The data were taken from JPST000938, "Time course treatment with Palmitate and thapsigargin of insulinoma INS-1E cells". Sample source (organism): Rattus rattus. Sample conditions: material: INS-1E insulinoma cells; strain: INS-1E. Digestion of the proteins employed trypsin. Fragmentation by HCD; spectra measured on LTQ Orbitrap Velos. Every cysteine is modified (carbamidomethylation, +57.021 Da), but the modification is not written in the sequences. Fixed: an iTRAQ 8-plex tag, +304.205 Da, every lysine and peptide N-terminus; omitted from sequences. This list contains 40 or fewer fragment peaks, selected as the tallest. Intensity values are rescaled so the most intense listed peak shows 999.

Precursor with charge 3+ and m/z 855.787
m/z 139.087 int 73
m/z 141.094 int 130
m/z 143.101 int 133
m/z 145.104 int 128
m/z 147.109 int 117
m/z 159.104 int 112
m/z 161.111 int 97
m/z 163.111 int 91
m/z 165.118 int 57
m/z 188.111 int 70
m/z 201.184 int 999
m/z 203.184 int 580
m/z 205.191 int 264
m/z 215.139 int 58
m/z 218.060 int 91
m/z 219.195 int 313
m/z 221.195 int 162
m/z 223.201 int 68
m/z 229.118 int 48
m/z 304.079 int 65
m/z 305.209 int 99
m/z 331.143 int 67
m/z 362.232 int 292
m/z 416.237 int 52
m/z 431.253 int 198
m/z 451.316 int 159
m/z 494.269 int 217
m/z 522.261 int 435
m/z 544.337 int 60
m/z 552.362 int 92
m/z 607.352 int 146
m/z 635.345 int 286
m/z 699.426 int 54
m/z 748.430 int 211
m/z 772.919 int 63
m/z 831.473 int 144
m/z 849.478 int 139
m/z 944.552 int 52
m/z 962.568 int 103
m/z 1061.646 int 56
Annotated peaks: 451.316 -> y1+ +K | 552.362 -> y2+ +T | 699.426 -> y3+ +F | 362.232 -> b1+ +G | 522.261 -> b2+ +C | 635.345 -> b3+ +I | 748.430 -> b4+ +L | 849.478 -> b5+ +T | 962.568 -> b6+ +L | 831.473 -> b5-H2O+ | 944.552 -> b6-H2O+ | 494.269 -> a2+ | 607.352 -> a3+ | 305.209 -> intact tag
Proposed sequence: GCILTLVERM(+15.99)DEEFTK - 99%
Molecular formula: C97[13C]14H185N27[15N]2O35S2; Matched intensity: 37%; Cleavages seen: 9 of 15; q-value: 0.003; Observed mass: 2564.339 Da; Order not fixed by the main ion series: V7-E13